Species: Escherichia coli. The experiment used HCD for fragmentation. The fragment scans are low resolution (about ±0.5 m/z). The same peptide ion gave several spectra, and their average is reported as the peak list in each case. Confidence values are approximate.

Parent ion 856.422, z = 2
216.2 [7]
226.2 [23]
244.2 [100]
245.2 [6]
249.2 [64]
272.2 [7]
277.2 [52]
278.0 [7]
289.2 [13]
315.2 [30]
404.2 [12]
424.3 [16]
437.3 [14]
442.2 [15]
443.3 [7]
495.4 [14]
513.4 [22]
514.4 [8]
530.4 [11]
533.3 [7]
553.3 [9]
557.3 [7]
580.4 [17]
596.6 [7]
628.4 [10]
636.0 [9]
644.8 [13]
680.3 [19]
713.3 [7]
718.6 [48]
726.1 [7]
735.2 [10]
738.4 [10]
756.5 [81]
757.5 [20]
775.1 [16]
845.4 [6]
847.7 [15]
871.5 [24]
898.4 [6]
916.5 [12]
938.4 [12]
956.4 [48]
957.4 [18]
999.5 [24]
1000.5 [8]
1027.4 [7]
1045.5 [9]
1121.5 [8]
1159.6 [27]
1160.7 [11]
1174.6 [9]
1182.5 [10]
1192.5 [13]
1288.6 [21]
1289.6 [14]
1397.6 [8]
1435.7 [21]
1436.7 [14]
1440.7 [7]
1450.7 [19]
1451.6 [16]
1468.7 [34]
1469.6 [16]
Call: YLFEC[Carbamidomethyl]KDPESKAPK
Certainty: 99%
Mods: carbamidomethylation on C5 | Share of listed intensity explained: 78% | Organism: Escherichia coli
Labelled peaks:
216.2 [7] "none"
226.2 [23] "y2-H2O"
244.2 [100] "y2"
245.2 [6] "none"
249.2 [64] "a2"
272.2 [7] "none"
277.2 [52] "b2"
278.0 [7] "none"
289.2 [13] "none"
315.2 [30] "y3"
404.2 [12] "none"
424.3 [16] "b3"
437.3 [14] "none"
442.2 [15] "none"
443.3 [7] "y4"
495.4 [14] "none"
513.4 [22] "y5-NH3"
514.4 [8] "y5-NH3 13C"
530.4 [11] "y5"
533.3 [7] "none"
553.3 [9] "b4"
557.3 [7] "none"
580.4 [17] "y10++"
596.6 [7] "none"
628.4 [10] "none"
636.0 [9] "none"
644.8 [13] "y11++"
680.3 [19] "none"
713.3 [7] "b5"
718.6 [48] "y12++"
726.1 [7] "none"
735.2 [10] "none"
738.4 [10] "y7-H2O"
756.5 [81] "y7"
757.5 [20] "y7 13C"
775.1 [16] "y13++"
845.4 [6] "none"
847.7 [15] "prec-H2O++"
871.5 [24] "y8"
898.4 [6] "none"
916.5 [12] "none"
938.4 [12] "b7-H2O"
956.4 [48] "b7"
957.4 [18] "b7 13C"
999.5 [24] "y9"
1000.5 [8] "y9 13C"
1027.4 [7] "none"
1045.5 [9] "none"
1121.5 [8] "none"
1159.6 [27] "y10"
1160.7 [11] "y10 13C"
1174.6 [9] "none"
1182.5 [10] "b9"
1192.5 [13] "none"
1288.6 [21] "y11"
1289.6 [14] "y11 13C"
1397.6 [8] "b11"
1435.7 [21] "y12"
1436.7 [14] "y12 13C"
1440.7 [7] "a12"
1450.7 [19] "b12-H2O"
1451.6 [16] "none"
1468.7 [34] "b12"
1469.6 [16] "b12 13C"